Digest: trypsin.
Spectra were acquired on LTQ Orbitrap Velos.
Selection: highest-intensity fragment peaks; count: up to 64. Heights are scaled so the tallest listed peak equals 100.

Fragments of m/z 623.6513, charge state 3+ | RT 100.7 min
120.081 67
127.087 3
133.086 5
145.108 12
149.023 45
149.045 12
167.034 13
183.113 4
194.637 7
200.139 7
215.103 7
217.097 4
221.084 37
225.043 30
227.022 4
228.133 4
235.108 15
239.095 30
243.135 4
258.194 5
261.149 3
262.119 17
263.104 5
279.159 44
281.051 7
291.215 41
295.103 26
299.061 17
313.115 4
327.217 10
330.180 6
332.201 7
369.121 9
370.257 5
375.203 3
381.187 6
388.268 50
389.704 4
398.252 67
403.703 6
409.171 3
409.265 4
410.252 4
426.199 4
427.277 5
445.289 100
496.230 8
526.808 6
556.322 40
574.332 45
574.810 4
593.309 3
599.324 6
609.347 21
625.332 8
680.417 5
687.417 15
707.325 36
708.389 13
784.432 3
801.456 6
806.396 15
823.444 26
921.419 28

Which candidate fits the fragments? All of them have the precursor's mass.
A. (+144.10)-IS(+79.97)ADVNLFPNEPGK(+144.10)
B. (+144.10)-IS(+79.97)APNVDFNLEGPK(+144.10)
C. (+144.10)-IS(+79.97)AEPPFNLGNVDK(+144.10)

B, that is, (+144.10)-IS(+79.97)APNVDFNLEGPK(+144.10).

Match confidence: high
Labelled peaks:
- imm. F, 120.081
- intact tag, 145.108
- y2^2+, 194.637
- internal-NL-CO, 200.139
- internal-VD, 215.103
- internal-NL, 228.133
- internal-DF-CO, 235.108
- internal-LE, 243.135
- b1, 258.194
- internal-FN, 262.119
- internal-DF, 263.104
- y4-NH3^2+, 279.159
- y1, 291.215
- b2-H3PO4, 327.217
- y2-H2O, 370.257
- internal-FNL, 375.203
- y2, 388.268
- b3-H3PO4, 398.252
- internal-PNVD, 426.199
- y3-H2O, 427.277
- y3, 445.289
- b3, 496.230
- y4-H2O, 556.322
- y4, 574.332
- b5-H3PO4, 609.347
- y5, 687.417
- b5, 707.325
- y6-NH3, 784.432
- y6, 801.456
- b6, 806.396
- b7-H3PO4, 823.444
- b7, 921.419